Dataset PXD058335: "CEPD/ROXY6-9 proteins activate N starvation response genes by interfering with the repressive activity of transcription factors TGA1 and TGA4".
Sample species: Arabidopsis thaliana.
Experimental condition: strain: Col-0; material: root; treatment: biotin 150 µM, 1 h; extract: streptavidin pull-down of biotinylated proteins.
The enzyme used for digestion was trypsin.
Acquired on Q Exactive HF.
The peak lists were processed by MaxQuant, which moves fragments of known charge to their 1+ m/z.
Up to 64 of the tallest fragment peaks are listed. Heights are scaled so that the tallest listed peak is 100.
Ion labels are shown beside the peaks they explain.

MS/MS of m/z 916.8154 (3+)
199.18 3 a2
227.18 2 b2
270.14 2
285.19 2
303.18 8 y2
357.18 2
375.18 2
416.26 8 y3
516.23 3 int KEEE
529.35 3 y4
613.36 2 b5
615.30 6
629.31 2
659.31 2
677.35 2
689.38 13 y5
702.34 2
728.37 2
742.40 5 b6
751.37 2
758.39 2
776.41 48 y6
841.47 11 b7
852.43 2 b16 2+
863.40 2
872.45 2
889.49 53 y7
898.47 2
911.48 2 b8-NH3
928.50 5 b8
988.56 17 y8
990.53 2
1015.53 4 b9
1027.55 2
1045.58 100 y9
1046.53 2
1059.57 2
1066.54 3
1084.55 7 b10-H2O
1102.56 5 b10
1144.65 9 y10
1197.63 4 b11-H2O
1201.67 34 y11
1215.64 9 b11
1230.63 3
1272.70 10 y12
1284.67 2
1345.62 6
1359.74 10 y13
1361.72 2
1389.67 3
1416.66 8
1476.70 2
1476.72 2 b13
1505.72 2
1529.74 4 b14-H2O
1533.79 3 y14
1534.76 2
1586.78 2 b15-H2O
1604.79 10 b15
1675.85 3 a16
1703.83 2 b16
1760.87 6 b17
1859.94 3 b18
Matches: {"ILKEEEVSSSLC(pam)SAGVGVISC(cam)IIQR": 0.90}
Modified residues: propionamide on C12 and carbamidomethylation on C21
Formula: C116H202N32O40S2
Intensity explained: 85%
Bonds covered: 20 of 24
Observed mass: 2747.424 Da